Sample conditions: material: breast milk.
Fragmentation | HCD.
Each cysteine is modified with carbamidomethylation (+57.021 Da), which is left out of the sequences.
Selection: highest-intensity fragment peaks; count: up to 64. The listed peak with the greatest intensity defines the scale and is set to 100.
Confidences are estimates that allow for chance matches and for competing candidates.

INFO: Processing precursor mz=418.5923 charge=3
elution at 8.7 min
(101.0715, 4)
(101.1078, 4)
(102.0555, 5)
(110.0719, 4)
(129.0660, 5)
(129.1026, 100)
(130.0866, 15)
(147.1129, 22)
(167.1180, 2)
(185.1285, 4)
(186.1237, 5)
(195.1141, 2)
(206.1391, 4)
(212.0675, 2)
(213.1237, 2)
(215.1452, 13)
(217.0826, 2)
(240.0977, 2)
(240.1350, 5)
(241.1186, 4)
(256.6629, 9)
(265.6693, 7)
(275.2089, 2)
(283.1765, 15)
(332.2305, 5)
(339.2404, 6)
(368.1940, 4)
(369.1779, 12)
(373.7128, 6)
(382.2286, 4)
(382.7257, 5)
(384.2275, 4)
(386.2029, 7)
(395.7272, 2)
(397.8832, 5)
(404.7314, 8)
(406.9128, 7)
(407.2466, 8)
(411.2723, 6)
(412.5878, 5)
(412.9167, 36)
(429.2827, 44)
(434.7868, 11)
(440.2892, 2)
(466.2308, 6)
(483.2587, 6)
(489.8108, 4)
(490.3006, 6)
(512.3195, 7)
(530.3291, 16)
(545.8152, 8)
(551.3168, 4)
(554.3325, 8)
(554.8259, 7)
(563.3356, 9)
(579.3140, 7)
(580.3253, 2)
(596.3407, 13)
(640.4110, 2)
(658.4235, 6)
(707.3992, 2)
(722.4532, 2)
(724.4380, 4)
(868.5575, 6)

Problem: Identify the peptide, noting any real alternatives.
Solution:
1. KEQPLKTPGKK [0.99]

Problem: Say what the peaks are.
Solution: 147.1129 (y1), 275.2089 (y2), 332.2305 (y3), 429.2827 (y4), 215.1452 (y4^2+), 530.3291 (y5), 265.6693 (y5^2+), 658.4235 (y6), 868.5575 (y8), 434.7868 (y8^2+), 563.3356 (y10^2+), 386.2029 (b3), 483.2587 (b4), 596.3407 (b5), 724.4380 (b6), 554.3325 (b10^2+), 129.1026 (y1-H2O), 130.0866 (y1-NH3), 411.2723 (y4-H2O), 512.3195 (y5-H2O), 256.6629 (y5-H2O^2+), 640.4110 (y6-H2O), 489.8108 (y9-H2O^2+), 490.3006 (y9-NH3^2+), 554.8259 (y10-NH3^2+), 240.1350 (b2-H2O), 241.1186 (b2-NH3), 368.1940 (b3-H2O), 369.1779 (b3-NH3), 466.2308 (b4-NH3), 579.3140 (b5-NH3), 404.7314 (b7-NH3^2+), 545.8152 (b10-NH3^2+), 101.1078 (a1), 412.5878 (parent-H2O^3+), 412.9167 (parent-NH3^3+), 186.1237 (int GK), 283.1765 (int PGK), 339.2404 (int PLK), 384.2275 (int KTPG), 440.2892 (int PLKT), 101.0715 (Imm-Q), 102.0555 (Imm-E)

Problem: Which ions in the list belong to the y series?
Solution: y1, y2, y3, y4, y5, y6, y8 and y10.

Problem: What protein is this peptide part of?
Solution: Parathyroid hormone-related protein (PTHLH, P12272), residues 115 to 125.

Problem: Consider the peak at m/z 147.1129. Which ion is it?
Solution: Ion: y1. m/z: 147.1129. Corresponds to the last residue (K), charge 1+.